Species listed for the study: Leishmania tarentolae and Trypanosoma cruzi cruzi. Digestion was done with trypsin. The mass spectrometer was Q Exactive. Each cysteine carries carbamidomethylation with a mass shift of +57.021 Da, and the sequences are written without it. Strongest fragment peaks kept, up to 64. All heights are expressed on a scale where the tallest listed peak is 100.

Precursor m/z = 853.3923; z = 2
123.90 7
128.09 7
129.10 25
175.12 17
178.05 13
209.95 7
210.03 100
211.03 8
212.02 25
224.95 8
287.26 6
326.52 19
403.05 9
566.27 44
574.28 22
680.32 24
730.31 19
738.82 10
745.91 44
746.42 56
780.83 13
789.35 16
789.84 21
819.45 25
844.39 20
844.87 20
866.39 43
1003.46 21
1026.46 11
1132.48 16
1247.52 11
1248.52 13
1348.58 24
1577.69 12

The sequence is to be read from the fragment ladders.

The precursor ion (m/z 853.3923, charge 2+) has a neutral mass of 1704.770 Da.

y ladder as read from the C-terminus, with water plus a proton (19.018) as the base:
y1 175.12: +156.10 = R
y? 566.27: +391.15 = a gap, not read here
y? 680.32: +114.05 = N
y? 866.39: +186.07 = W
y? 1003.46: +137.07 = H
y? 1247.52: +244.06 = a gap that fits D + E (order open)
y? 1348.58: +101.06 = T
y? 1577.69: +229.11 = a gap that fits Q + T (order open)
Intact peptide (MH+) less the final y ion: 128.09 = K

In the b series, reading runs from the N-terminus and begins at a proton (1.007):
b? 574.28: +573.27 = a gap, not read here
b? 1026.46: +452.18 = a gap, not read here

The complement of y 1247.52 lies 115.02 from b 574.28: D
The complement of y 1003.46 lies 129.04 from b 574.28: E

Partial sequence: K[229.11]TDEHWN[391.15]R.

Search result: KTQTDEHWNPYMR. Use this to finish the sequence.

Gap 229.11 -> TQ (229.106)
Gap 391.15 -> PYM (391.157)
Total: 1704.768 Da calculated, 1704.770 Da from the precursor.

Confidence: confident
Annotated peaks: y1 175.12; y4 566.27; b5 574.28; y5 680.32; y11-NH3++ 730.31; y11++ 738.82; y12-NH3++ 780.83; y12++ 789.35; y12++ iso1 789.84; prec-H2O++ 844.39; prec-NH3++ 844.87; y6 866.39; y7 1003.46; b8 1026.46; y8 1132.48; y9 1247.52; y9 iso1 1248.52; y10 1348.58; y12 1577.69